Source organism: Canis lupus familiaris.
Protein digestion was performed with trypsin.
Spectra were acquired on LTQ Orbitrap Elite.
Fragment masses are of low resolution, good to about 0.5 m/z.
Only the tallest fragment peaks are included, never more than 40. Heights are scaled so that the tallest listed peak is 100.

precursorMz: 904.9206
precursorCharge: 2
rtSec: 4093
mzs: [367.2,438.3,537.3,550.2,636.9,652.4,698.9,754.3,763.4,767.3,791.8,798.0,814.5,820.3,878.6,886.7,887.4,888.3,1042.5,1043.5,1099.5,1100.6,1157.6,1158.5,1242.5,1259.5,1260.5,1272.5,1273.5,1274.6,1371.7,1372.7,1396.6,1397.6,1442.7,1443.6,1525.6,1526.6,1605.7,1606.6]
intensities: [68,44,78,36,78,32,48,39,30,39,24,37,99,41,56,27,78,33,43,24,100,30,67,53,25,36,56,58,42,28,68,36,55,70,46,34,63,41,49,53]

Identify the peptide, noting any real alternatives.
[Carbamidomethyl]-LIEHC[Carbamidomethyl]GFQDDVAYGK (high)

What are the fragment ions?
367.2 y3+
438.3 y4+
537.3 y5+
550.2 b4+
636.9 b10++
652.4 y6+
698.9 y12++
763.4 y13++
767.3 y7+ or b6+
1042.5 y9+
1043.5 y9+ M+1
1099.5 y10+
1100.6 y10+ M+1
1157.6 b9+
1158.5 b9+ M+1
1242.5 y11-NH3+
1259.5 y11+
1272.5 b10+
1273.5 b10+ M+1
1371.7 b11+
1372.7 b11+ M+1
1396.6 y12+
1442.7 b12+
1443.6 b12+ M+1
1525.6 y13+
1526.6 y13+ M+1
1605.7 b13+
1606.6 b13+ M+1